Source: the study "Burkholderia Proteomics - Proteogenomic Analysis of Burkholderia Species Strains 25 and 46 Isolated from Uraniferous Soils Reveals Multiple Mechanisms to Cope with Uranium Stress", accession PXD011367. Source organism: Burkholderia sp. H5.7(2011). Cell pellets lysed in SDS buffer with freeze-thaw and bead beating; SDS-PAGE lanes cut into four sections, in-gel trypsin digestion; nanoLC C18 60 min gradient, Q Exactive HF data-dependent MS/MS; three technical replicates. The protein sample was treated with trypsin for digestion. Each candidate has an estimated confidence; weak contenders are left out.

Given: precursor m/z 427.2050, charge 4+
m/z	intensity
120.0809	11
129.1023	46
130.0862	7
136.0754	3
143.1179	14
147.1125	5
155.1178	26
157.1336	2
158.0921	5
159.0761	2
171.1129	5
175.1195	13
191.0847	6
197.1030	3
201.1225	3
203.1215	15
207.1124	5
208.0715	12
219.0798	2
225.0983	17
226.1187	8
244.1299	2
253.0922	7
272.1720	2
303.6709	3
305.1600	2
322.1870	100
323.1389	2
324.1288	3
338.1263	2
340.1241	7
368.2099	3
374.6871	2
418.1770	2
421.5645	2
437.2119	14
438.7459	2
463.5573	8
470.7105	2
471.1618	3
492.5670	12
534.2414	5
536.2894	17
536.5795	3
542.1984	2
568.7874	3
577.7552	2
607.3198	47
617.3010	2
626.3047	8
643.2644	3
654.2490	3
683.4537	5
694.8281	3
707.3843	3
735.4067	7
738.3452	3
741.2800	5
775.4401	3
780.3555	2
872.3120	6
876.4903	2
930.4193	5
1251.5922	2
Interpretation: VMSHDATNDKAVDFR
Certainty: confident
Calculated mass: 1704.7890 Da
Error: +1.1 ppm
Intensity explained: 65%
Bonds covered: 10 of 14
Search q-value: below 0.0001
Fragment assignments: 120.0809 is imm F, 143.1179 is internal-AV-CO, 158.0921 is y1-NH3, 171.1129 is internal-AV, 175.1195 is y1, 191.0847 is internal-MS-CO, 197.1030 is internal-SH-CO, 203.1215 is a2, 219.0798 is internal-MS, 225.0983 is internal-SH, 244.1299 is internal-DK, 253.0922 is internal-HD, 305.1600 is y2-NH3, 322.1870 is y2, 324.1288 is internal-HDA, 340.1241 is internal-SHD, 368.2099 is y6²⁺, 437.2119 is y3, 463.5573 is y12³⁺, 471.1618 is internal-MSHD, 492.5670 is y13³⁺, 536.2894 is y4, 568.7874 is y10²⁺, 607.3198 is y5, 617.3010 is y11-H2O²⁺, 626.3047 is y11²⁺, 694.8281 is y12²⁺, 735.4067 is y6, 738.3452 is y13²⁺, 1251.5922 is y11